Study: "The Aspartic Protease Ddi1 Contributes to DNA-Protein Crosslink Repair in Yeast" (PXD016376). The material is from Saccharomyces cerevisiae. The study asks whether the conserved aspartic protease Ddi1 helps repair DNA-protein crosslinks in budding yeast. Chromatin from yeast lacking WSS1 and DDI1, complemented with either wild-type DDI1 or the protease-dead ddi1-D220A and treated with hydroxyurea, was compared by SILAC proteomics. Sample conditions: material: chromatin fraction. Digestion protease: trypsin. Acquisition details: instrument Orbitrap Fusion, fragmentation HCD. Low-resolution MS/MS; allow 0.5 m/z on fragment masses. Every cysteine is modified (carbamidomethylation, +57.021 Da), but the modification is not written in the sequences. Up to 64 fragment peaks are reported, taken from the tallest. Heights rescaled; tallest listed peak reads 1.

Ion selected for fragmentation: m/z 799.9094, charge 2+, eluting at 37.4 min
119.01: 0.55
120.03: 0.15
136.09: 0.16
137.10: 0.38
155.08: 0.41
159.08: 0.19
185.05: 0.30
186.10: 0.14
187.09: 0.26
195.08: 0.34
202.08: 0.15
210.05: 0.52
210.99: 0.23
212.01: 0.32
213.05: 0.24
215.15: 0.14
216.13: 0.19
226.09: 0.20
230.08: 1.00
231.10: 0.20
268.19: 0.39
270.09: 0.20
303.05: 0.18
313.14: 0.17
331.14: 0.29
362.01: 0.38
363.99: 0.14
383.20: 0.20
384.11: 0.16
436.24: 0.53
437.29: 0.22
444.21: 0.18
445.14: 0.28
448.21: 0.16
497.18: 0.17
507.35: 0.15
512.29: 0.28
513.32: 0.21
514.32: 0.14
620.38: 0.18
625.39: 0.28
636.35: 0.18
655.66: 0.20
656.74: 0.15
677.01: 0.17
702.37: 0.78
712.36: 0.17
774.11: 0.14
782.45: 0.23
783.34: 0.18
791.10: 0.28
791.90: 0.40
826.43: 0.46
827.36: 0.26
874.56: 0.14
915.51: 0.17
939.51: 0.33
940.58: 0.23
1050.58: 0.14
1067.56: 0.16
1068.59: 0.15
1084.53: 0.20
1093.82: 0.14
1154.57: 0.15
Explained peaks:
m/z 137.10: y_1-H2O
m/z 155.08: y_1
m/z 202.08: a_2
m/z 212.01: b_2-H2O
m/z 230.08: b_2
m/z 268.19: y_2
m/z 303.05: a_3
m/z 313.14: b_3-H2O
m/z 331.14: b_3
m/z 383.20: y_3
m/z 445.14: b_4
m/z 512.29: y_4
m/z 625.39: y_5
m/z 712.36: y_6
m/z 791.10: precursor-H2O++
m/z 826.43: y_7
m/z 827.36: y_7 isotope
m/z 939.51: y_8
m/z 940.58: y_8 isotope
m/z 1050.58: y_9-NH3
m/z 1067.56: y_9
m/z 1154.57: y_10
Proposed sequence: TQTNSQINSIEDIK[+8.0142]
ID confidence: secure
Alternatives: nothing close
PTMs: a heavy SILAC label on K14
Formula: C59[13C]6H111N17[15N]2O27
Mass error: +0.2 ppm
Share of listed intensity explained: 40%
Backbone bonds with an ion: 12 of 13
From protein: Vacuolar protein sorting-associated protein 45 (VPS45, P38932)
Precursor neutral mass: 1597.804 Da